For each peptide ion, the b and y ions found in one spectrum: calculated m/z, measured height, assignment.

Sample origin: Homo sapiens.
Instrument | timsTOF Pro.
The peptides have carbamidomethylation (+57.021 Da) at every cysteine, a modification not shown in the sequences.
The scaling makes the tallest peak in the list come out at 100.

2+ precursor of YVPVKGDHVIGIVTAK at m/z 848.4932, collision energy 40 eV
218.150 <13.1> [y2+]
263.139 <48.8> [b2+]
319.198 <38.1> [y3+]
360.192 <40.5> [b3+]
418.266 <90.5> [y4+]
459.260 <47.6> [b4+]
531.350 <13.1> [y5+]
588.372 <81.0> [y6+]
644.377 <48.8> [b6+]
701.456 <61.9> [y7+]
759.404 <100.0> [b7+]
800.524 <29.8> [y8+]
937.583 <46.4> [y9+]
1108.615 <26.2> [b10+]
1109.631 <13.1> [y11+]
1165.636 <47.6> [b11+]
1237.726 <13.1> [y12+]
1336.795 <25.0> [y13+]
1377.789 <23.8> [b13+]
1433.848 <13.1> [y14+]

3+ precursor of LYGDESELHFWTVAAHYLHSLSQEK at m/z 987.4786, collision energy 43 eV
334.176 <82.8> [b3+]
491.246 <51.7> [y4+]
691.362 <100.0> [y6+]
692.354 <22.4> [y12++]
794.320 <44.8> [b7+]
828.421 <41.4> [y7+]
928.934 <19.0> [b16++]
958.986 <22.4> [y16++]
1027.516 <19.0> [y17++]
1044.463 <48.3> [b9+]
1104.568 <84.5> [y9+]
1342.641 <74.1> [y23++]
1343.140 <41.4> [b23++]

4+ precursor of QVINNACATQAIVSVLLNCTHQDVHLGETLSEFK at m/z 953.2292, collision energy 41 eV
228.134 <49.0> [b2+]
341.218 <48.0> [b3+]
510.256 <100.0> [y4+]
569.304 <41.2> [b5+]
580.801 <46.1> [y10++]
623.340 <10.8> [y5+]
630.335 <49.0> [y11++]
640.341 <48.0> [b6+]
800.372 <19.6> [b7+]
853.430 <42.2> [y7+]
871.409 <44.1> [b8+]
910.452 <41.2> [y8+]
950.947 <24.5> [y16++]
972.457 <41.2> [b9+]
1007.968 <48.0> [y17++]
1023.536 <53.9> [y9+]
1064.510 <44.1> [y18++]
1121.052 <39.2> [y19++]
1170.586 <19.6> [y20++]
1171.552 <20.6> [b11+]
1214.102 <39.2> [y21++]
1259.663 <48.0> [y11+]
1263.636 <88.2> [y22++]
1284.636 <34.3> [b12+]
1320.178 <59.8> [y23++]
1325.657 <51.0> [b24++]
1355.697 <49.0> [y24++]
1419.726 <21.6> [y25++]

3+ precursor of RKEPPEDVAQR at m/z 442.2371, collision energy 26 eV
374.215 <55.1> [y3+]
414.246 <89.7> [b3+]
473.283 <100.0> [y4+]
511.299 <70.5> [b4+]
588.310 <52.6> [y5+]
717.353 <35.9> [y6+]
737.394 <12.8> [b6+]
814.405 <47.4> [y7+]
852.421 <14.1> [b7+]

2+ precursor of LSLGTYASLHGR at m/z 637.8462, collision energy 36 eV
232.140 <12.2> [y2+]
369.199 <18.0> [y3+]
371.229 <6.8> [b4+]
472.277 <16.8> [b5+]
482.283 <16.3> [y4+]
569.315 <100.0> [y5+]
635.340 <5.1> [b6+]
640.353 <89.1> [y6+]
706.377 <9.5> [b7+]
793.409 <11.2> [b8+]
803.416 <92.5> [y7+]
904.464 <13.6> [y8+]
961.485 <60.4> [y9+]
1074.569 <11.7> [y10+]
1161.601 <15.8> [y11+]

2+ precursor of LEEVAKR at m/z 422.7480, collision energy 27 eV
243.134 <45.6> [b2+]
303.214 <52.2> [y2+]
372.177 <73.3> [b3+]
374.251 <61.1> [y3+]
473.319 <61.1> [y4+]
542.282 <36.7> [b5+]
602.362 <100.0> [y5+]
670.377 <60.0> [b6+]
731.405 <27.8> [y6+]

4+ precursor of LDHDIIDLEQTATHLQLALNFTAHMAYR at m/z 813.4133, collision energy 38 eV
366.177 <67.2> [b3+]
374.682 <37.1> [y6++]
409.219 <9.5> [y3+]
425.205 <39.6> [y7++]
481.204 <56.1> [b4+]
498.740 <71.5> [y8++]
540.260 <49.1> [y4+]
555.761 <33.6> [y9++]
594.288 <41.4> [b5+]
596.796 <20.7> [b10++]
612.303 <44.8> [y10++]
677.319 <100.0> [y5+]
704.364 <50.9> [y12++]
707.372 <40.5> [b6+]
748.356 <56.1> [y6+]
768.393 <44.0> [y13++]
801.892 <85.4> [b14++]
822.399 <35.4> [b7+]
824.935 <45.7> [y14++]
849.404 <28.4> [y7+]
893.464 <31.0> [y15++]
922.463 <39.6> [b16++]
943.988 <55.2> [y16++]
979.005 <18.1> [b17++]
979.507 <31.9> [y17++]
1014.523 <34.5> [b18++]
1030.031 <69.8> [y18++]
1064.526 <43.1> [b9+]
1071.066 <57.8> [b19++]
1110.515 <8.6> [y9+]
1128.087 <46.6> [b20++]
1215.123 <38.8> [y21++]
1223.599 <10.3> [y10+]
1293.632 <26.7> [b11+]
1329.179 <23.3> [y23++]
1356.193 <17.2> [b24++]

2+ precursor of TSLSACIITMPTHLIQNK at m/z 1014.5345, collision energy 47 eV
261.156 <70.9> [y2+]
389.214 <48.2> [y3+]
460.240 <58.2> [b5+]
502.298 <19.1> [y4+]
615.382 <100.0> [y5+]
620.271 <36.4> [b6+]
733.355 <58.2> [b7+]
853.489 <50.0> [y7+]
947.487 <9.1> [b9+]
950.542 <73.6> [y8+]
1081.582 <56.3> [y9+]
1182.630 <33.6> [y10+]
1295.714 <30.9> [y11+]

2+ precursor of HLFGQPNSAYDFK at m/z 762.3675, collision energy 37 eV
251.150 <75.9> [b2+]
294.181 <54.3> [y2+]
398.219 <44.0> [b3+]
409.208 <100.0> [y3+]
455.240 <17.2> [b4+]
572.271 <36.2> [y4+]
583.299 <77.6> [b5+]
643.309 <9.5> [y5+]
680.352 <41.4> [b6+]
730.341 <36.2> [y6+]
794.394 <31.9> [b7+]
844.384 <20.7> [y7+]
881.426 <19.0> [b8+]
941.436 <64.6> [y8+]
952.464 <39.6> [b9+]
1115.527 <37.9> [b10+]
1126.516 <25.0> [y10+]
1230.554 <25.9> [b11+]
1273.585 <39.6> [y11+]
1386.669 <37.1> [y12+]